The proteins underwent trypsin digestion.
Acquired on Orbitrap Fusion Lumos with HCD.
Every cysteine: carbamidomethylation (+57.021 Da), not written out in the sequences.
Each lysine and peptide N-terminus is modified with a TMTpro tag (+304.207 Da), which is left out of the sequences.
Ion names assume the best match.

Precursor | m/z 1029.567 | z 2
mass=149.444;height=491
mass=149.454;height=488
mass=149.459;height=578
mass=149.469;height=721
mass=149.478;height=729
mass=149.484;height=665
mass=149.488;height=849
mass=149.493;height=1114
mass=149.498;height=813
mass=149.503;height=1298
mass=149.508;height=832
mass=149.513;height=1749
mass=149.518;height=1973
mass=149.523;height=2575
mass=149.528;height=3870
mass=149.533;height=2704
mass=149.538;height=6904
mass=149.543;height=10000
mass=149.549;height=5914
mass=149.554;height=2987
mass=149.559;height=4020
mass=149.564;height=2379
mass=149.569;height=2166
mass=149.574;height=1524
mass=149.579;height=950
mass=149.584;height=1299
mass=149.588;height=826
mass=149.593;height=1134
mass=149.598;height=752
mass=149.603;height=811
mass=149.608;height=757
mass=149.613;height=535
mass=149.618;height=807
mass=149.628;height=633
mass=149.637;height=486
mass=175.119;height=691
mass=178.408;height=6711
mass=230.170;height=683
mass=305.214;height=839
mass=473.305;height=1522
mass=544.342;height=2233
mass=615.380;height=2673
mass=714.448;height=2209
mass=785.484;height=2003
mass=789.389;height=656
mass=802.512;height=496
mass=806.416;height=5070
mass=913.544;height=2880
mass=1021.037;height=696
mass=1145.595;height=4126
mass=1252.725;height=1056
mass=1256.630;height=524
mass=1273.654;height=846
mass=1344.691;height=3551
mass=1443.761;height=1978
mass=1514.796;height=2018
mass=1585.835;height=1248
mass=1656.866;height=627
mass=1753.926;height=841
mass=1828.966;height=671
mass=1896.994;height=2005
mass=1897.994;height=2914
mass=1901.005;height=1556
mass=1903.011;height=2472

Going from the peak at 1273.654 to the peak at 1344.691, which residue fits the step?
A residue mass of 71.037, that of alanine (A), matches the observed gap of 71.037.

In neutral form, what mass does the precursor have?
(m/z − 1.00728) × 2 = 2057.119 Da.

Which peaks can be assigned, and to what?
y1 +R 175.119 | y8 806.416 | y11 +PLE 1145.595 | y12 +Q 1273.654 | y13 +A 1344.691 | y14 +V 1443.761 | y15 +A 1514.796 | y16 +A 1585.835 | y17 +A 1656.866 | b2 +PA 473.305 | b3 +A 544.342 | b4 +A 615.380 | b5 +V 714.448 | b6 +A 785.484 | b7 +Q 913.544 | b10 +PLE 1252.725 | y8-17 789.389 | y12-17 1256.630 | intact tag 305.214

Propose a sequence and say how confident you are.
PAAAVAQPLEPGPGPPER
P(correct): 99%
Next best: none found

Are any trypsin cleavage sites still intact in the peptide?
There are none.

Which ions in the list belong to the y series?
y1, y8, y11, y12, y13, y14, y15, y16 and y17.